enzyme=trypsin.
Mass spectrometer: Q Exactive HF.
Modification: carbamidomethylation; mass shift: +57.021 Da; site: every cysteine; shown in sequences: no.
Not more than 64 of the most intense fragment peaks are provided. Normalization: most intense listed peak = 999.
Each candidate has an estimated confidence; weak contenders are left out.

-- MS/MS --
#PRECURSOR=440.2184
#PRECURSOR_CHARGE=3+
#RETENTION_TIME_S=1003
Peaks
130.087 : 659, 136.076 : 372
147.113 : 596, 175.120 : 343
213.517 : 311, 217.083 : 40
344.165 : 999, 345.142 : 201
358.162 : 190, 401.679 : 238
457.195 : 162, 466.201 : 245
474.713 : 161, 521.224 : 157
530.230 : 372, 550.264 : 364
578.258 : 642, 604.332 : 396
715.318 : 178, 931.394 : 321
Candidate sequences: {"YREEHSEQIK": 0.99}
Modifications: none
Formula: C56H87N17O20
Matched intensity: 74%
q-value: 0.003
Peak annotations:
y1-17	130.087
Imm-Y	136.076
y1	147.113
internal SE	217.083
internal SEQ	345.142
b5^2+	358.162
b6^2+	401.679
b7-18^2+	457.195
b7^2+	466.201
b8-18^2+	521.224
b8^2+	530.230
a4	550.264
b4	578.258
y5	604.332
b5	715.318
b7	931.394